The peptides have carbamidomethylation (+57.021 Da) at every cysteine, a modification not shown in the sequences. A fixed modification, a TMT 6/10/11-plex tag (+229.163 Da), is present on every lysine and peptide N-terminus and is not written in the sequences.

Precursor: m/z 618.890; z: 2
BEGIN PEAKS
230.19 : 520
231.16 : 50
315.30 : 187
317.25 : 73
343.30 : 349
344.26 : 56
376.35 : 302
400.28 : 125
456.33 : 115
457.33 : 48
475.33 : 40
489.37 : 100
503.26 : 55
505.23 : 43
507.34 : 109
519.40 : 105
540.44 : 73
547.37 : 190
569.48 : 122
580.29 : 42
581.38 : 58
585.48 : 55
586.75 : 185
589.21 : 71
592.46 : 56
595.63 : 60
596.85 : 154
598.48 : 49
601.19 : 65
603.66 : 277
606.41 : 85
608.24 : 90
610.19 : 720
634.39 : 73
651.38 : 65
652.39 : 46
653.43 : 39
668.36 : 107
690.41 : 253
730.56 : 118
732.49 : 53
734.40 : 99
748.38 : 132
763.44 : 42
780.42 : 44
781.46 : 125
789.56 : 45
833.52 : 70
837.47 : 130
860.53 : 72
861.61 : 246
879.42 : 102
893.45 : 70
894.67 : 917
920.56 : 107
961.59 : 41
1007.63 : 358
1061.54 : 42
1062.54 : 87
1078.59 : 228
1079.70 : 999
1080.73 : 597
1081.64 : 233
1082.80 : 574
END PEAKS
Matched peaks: 376.35 is y1 +K, 489.37 is y2 +L, 603.66 is y3 +N, 690.41 is y4 +S, 837.47 is y5 +F, 894.67 is y6 +G, 343.30 is b1 +L, 400.28 is b2 +G, 547.37 is b3 +F, 634.39 is b4 +S, 748.38 is b5 +N, 861.61 is b6 +L, 585.48 is y3-18, 730.56 is b5-18, 315.30 is a1, 519.40 is a3, 606.41 is a4, 833.52 is a6, 610.19 is precursor-18^2+
Candidate peptides:
#1 LGFSNLK	0.99
Elemental formula: C52[13C]8H99N11[15N]2O14; Monoisotopic mass: 1235.7644 Da; Bond coverage: 6 of 6; Termini: one end was not made by the enzyme; Order taken from the database: none

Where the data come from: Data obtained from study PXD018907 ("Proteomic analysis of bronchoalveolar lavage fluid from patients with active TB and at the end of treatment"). organism=Homo sapiens. The sample: material: bronchoalveolar lavage fluid supernatant; mixed groups: active TB pretreatment and end of treatment in one TMT set; extract: albumin and IgG depleted, C18 StageTip fractionated peptides; fraction: fraction 8. The digest was prepared with trypsin. The instrument in this experiment was Orbitrap Fusion Lumos; ions were fragmented by CID. Low-resolution MS/MS; allow 0.5 m/z on fragment masses.